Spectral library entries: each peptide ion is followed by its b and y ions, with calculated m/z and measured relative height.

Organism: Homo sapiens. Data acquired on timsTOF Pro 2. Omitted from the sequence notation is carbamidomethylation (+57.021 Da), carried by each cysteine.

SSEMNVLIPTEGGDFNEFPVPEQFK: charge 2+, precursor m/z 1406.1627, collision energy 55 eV
294.181:0.267 y2+
422.240:0.132 y3+
435.154:0.111 b4+
549.197:0.167 b5+
648.266:0.216 b6+
648.335:0.313 y5+
761.350:0.197 b7+
844.456:0.183 y7+
874.434:1.000 b8+
971.487:0.073 b9+
991.525:0.065 y8+
1120.567:0.111 y9+
1234.610:0.086 y10+
1258.598:0.164 b12+
1381.679:0.178 y11+

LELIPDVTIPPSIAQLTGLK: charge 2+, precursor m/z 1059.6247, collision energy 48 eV
356.218:0.654 b3+
469.302:0.412 b4+
659.409:0.066 y6+
730.446:0.368 y7+
780.450:0.456 b7+
881.498:0.676 b8+
1124.667:0.471 y11+
1237.751:1.000 y12+
1587.899:0.074 b15+

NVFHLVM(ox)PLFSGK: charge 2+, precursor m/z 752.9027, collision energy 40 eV
214.119:0.526 b2+
361.187:0.556 b3+
438.235:0.842 y4+
551.319:1.000 y5+
611.330:0.496 b5+
954.487:0.654 b8+
1067.571:0.586 b9+
1291.687:0.579 y11+
1358.693:0.293 b12+

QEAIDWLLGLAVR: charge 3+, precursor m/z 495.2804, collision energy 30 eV
345.224:0.286 y3+
442.230:0.269 b4+
458.309:0.472 y4+
515.330:1.000 y5+
557.257:0.445 b5+
628.414:0.714 y6+
741.498:0.312 y7+
743.336:0.179 b6+
856.420:0.226 b7+
927.577:0.389 y8+

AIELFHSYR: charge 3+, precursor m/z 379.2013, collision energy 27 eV
281.640:0.740 y4++
314.171:0.137 b3+
355.174:0.712 y5++
411.716:0.781 y6++
425.214:0.630 y3+
476.238:0.459 y7++
481.243:0.247 b8++
562.273:1.000 y4+
709.342:0.281 y5+
822.426:0.404 y6+
951.468:0.425 y7+

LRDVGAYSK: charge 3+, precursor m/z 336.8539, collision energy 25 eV
234.145:1.000 y2+
385.219:0.806 b3+
397.208:0.622 y3+
541.309:0.748 b5+
612.346:0.417 b6+

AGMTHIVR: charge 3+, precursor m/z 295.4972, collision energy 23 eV
262.669:0.361 y4++
274.187:0.319 y2+
361.154:0.038 b4+
387.271:1.000 y3+
407.224:0.370 y7++
524.330:0.252 y4+
625.378:0.340 y5+
756.419:0.256 y6+

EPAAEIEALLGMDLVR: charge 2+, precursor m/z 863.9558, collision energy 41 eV
274.187:0.633 y2+
298.140:0.469 b3+
369.177:0.571 b4+
387.271:0.973 y3+
498.219:0.667 b5+
502.298:0.490 y4+
611.304:0.272 b6+
633.339:0.959 y5+
690.360:1.000 y6+
740.346:0.354 b7+
803.444:0.646 y7+
811.383:0.435 b8+
916.528:0.714 y8+
924.467:0.333 b9+
987.566:0.544 y9+
1037.551:0.361 b10+
1116.608:0.742 y10+
1225.613:0.238 b12+
1229.692:0.326 y11+
1358.735:0.259 y12+
1500.809:0.517 y14+

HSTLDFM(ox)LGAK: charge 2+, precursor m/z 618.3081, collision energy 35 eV
225.098:0.552 b2+
326.146:0.265 b3+
388.255:0.383 y4+
439.230:0.478 b4+
535.291:0.448 y5+
554.257:1.000 b5+
682.359:0.300 y6+
701.325:0.465 b6+
797.386:0.391 y7+
848.361:0.400 b7+
910.470:0.239 y8+
961.445:0.187 b8+
1011.518:0.326 y9+
1018.466:0.270 b9+
1089.503:0.278 b10+
1098.550:0.917 y10+